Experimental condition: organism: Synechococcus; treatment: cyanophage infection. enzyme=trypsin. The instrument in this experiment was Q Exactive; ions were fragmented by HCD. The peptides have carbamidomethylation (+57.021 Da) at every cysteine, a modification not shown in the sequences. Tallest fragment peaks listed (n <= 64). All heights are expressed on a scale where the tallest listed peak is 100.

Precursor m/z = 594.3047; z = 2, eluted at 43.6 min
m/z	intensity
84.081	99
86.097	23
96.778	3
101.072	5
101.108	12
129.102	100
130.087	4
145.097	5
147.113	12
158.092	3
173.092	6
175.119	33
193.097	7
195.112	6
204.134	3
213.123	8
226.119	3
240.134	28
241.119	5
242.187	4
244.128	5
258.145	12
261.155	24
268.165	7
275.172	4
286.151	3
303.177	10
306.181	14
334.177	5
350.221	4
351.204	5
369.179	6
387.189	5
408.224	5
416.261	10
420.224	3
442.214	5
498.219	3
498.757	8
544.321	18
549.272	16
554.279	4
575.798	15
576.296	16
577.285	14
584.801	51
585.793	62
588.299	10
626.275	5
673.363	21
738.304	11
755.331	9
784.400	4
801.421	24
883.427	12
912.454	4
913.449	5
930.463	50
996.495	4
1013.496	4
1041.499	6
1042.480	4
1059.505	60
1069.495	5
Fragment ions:
| m/z | ion |
|---|---|
| 84.081 | Imm-K-NH3 |
| 585.793 | precursor-NH3(2+) |
| 1059.505 | y8 |
| 930.463 | y7 |
| 175.119 | y1 |
| 240.134 | b2-H2O |
| 801.421 | y6 |
| 86.097 | Imm-L/I |
| 673.363 | y5 |
| 544.321 | y4 |
| 101.108 | a1 |
| 258.145 | b2 |
| 416.261 | y3 |
| 303.177 | y2 |
| 369.179 | b3-H2O |
| 1041.499 | y8-H2O |
| 387.189 | b3 |
| 626.275 | b5-H2O |
| 101.072 | Imm-Q |
| 241.119 | b2-NH3 |
| 912.454 | y7-H2O |
| 1042.480 | y8-NH3 |
| 784.400 | y6-NH3 |
| 1013.496 | b8 |
| 498.219 | b4-NH3 |
| 286.151 | y2-NH3 |
| 158.092 | y1-NH3 |
Call: KEEQEQLQR
Reliability: 0.99
Error: +0.5 ppm
Share of listed intensity explained: 55%
Neutral mass: 1186.595 Da
Stretches of unproven order: none